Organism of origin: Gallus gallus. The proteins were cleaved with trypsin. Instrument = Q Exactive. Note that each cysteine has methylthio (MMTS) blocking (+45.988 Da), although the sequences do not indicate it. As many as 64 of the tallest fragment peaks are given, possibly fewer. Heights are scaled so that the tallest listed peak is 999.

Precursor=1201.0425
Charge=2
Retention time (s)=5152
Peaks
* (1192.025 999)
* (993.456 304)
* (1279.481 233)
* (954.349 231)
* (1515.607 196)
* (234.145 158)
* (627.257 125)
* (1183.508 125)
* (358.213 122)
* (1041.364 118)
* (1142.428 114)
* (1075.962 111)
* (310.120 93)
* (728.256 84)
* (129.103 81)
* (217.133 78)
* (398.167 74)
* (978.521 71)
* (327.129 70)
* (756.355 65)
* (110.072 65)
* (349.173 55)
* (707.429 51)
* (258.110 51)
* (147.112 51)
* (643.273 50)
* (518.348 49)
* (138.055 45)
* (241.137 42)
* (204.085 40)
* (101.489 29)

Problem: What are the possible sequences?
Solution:
1. QESAPFLLHVHTSPETCEDSK [secure, 99%]

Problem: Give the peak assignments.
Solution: 147.112: y1; 234.145: y2; 349.173: y3; 728.256: y6; 954.349: y8; 1142.428: y10; 1279.481: y11; 1515.607: y13; 993.456: y17(2+); 258.110: b2; 129.103: y1-H2O; 327.129: b3-H2O; 398.167: b4-H2O; 643.273: b6-NH3; 756.355: b7-NH3; 1075.962: b19-NH3(2+); 1192.025: p-H2O(2+); 358.213: internal PFL; 110.072: immonium H

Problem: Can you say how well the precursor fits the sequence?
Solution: Calculated m/z: 1201.0436; error: -0.9 ppm.